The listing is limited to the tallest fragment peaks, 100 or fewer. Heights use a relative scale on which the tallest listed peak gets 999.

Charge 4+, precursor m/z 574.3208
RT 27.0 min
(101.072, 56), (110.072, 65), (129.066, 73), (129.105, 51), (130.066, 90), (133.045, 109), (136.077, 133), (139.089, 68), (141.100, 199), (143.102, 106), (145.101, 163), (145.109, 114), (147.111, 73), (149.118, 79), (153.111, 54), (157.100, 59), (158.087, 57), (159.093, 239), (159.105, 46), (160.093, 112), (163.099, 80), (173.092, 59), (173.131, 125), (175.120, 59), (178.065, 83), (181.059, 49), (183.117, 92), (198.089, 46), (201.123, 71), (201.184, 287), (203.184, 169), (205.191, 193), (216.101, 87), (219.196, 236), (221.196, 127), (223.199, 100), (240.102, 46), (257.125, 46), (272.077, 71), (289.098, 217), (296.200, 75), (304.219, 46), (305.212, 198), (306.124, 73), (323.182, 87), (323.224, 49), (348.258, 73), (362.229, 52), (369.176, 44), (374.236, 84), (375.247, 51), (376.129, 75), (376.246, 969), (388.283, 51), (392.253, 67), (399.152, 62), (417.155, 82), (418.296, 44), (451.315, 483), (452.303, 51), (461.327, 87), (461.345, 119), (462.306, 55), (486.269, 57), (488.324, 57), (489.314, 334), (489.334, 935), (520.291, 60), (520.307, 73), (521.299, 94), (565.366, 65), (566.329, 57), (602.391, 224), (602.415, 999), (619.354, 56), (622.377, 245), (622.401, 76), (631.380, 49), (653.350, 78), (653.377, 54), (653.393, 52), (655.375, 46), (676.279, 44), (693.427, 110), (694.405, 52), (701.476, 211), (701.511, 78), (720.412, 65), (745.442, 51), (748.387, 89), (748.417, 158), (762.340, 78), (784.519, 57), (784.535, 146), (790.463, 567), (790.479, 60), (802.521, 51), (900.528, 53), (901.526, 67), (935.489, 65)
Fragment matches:
| m/z | ion |
|---|---|
| 451.315 | y1 +K[+304.2054] |
| 565.366 | y2 +N |
| 622.377 | y3 +G |
| 693.427 | y4 +A |
| 790.479 | y5 +P |
| 376.246 | b1 +[+304.2054]-A |
| 489.334 | b2 +L |
| 602.415 | b3 +L |
| 701.476 | b4 +V |
| 802.521 | b5 +T |
| 784.519 | b5-H2O |
| 348.258 | a1 |
| 461.345 | a2 |
| 376.129 | int(SQC[+57.0215]) |
| 417.155 | int(QC[+57.0215]Q) |
| 101.072 | immonium Q |
| 305.212 | intact tag |
Shortlist:
1) [+304.2054]-ALLVTASQC[+57.0215]QQPAGNK[+304.2054] (prob. 0.99)
Modifications: an iTRAQ 8-plex tag on the N-terminus, carbamidomethylation on C9 and an iTRAQ 8-plex tag on K16; Chemical formula: C84[13C]14H168N28[15N]2O30S; Mass error: -5.8 ppm; Share of listed intensity explained: 37%; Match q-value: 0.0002; Source protein: Adenylyl cyclase-associated protein (CAP1, A0ABI8AJ08); Residues: 89-104; Neutral mass: 2293.254 Da

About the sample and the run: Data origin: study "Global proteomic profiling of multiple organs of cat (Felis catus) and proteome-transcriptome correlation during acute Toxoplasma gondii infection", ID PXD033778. Material from Felis catus was analysed. Sample conditions: time: 7 days post-infection. Enzyme used for proteolysis: trypsin. Instrument of acquisition: TripleTOF 5600.